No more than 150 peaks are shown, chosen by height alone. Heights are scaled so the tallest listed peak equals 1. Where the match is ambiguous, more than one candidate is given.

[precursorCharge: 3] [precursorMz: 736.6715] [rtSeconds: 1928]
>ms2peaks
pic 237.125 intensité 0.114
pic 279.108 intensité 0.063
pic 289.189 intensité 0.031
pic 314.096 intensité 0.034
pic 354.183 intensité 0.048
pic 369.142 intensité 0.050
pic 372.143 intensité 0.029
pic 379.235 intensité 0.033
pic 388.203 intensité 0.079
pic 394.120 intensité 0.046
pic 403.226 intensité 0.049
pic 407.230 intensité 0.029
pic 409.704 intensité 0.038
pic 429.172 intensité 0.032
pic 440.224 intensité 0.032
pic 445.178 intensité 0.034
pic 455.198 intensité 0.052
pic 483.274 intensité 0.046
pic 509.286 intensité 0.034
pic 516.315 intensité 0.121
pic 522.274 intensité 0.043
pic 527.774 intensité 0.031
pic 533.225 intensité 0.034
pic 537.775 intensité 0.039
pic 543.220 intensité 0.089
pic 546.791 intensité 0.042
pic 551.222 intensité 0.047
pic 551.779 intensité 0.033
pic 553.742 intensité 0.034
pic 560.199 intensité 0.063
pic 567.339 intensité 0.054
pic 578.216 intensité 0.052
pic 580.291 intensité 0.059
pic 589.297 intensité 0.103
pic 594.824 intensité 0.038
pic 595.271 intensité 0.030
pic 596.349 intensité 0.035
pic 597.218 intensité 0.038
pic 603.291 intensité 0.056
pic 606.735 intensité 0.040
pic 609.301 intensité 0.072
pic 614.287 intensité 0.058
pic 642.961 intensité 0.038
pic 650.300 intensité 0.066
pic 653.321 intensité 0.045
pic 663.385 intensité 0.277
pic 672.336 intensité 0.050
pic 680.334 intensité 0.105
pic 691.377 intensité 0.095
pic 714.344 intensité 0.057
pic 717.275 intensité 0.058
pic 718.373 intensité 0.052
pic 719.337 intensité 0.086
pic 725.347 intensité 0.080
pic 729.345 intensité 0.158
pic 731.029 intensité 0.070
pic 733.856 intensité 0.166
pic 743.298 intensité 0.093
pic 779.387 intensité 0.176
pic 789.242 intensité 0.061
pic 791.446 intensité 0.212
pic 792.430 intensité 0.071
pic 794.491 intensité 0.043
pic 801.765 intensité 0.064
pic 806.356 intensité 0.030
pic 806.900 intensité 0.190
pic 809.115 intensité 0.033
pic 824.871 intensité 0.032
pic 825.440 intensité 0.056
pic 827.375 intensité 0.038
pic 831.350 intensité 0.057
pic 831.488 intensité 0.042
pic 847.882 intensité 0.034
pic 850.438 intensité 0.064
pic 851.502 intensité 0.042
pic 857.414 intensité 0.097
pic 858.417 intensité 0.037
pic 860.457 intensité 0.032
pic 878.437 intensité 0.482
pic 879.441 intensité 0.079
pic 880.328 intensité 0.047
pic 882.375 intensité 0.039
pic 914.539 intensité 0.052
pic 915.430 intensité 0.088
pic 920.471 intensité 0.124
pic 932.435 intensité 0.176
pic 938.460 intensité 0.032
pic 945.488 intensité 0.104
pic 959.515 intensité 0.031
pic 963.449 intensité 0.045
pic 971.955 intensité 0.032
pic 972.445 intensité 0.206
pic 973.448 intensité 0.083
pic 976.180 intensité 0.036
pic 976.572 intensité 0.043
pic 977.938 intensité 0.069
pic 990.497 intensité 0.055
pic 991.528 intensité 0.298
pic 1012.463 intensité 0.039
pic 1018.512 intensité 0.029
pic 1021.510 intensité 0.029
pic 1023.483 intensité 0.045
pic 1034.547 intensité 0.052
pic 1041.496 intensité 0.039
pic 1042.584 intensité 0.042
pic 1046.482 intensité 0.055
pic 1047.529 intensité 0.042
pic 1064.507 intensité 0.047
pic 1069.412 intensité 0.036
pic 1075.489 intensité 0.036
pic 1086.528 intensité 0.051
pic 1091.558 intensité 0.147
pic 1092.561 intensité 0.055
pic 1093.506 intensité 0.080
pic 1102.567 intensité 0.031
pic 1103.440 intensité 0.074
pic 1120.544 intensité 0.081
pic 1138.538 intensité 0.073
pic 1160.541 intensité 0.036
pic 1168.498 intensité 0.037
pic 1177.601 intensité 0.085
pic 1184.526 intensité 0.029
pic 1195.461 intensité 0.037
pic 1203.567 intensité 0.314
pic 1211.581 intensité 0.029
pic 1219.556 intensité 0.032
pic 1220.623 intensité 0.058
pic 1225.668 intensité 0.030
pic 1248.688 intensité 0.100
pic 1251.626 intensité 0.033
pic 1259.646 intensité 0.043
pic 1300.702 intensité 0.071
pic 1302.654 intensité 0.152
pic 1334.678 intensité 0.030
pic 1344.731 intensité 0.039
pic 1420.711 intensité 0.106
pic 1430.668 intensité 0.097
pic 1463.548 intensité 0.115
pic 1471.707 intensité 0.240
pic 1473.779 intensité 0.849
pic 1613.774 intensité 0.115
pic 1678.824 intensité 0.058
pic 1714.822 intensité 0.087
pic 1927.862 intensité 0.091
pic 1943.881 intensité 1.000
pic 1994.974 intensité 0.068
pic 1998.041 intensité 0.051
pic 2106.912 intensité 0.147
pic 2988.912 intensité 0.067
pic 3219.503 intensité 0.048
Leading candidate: TYDDTFYVTGLN[Deamidated]HADTAFR (fairly confident, 95%)
Mods: deamidation on N12
Chemical formula: C99H138N24O34
Theoretical neutral mass: 2206.9807 Da
Share of listed intensity explained: 22%
Cleavages seen: 11 of 18
Neutral mass: 2206.993 Da
Annotated peaks: {"237.125": "a2+", "551.779": "y10++", "578.216": "b5-H2O+", "609.301": "y5+", "680.334": "y6+", "743.298": "b6+", "806.900": "y14++", "857.414": "y15++", "932.435": "y8+", "963.449": "y17-H2O++", "972.445": "y17++", "1203.567": "y11+", "1302.654": "y12+", "1943.881": "y17+", "2106.912": "y18+"}

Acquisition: The analysed material came from Phytophthora nicotianae. Sample details: material: zoospore flagella membrane fraction; time: zoospore stage; medium: V8 liquid medium, then 2% water agar for 7 days, zoospores released in water; extract: membrane-enriched (Mem-PER), SDS-PAGE gel band in-gel tryptic digest. Cleaved with trypsin. Data were collected on timsTOF Pro.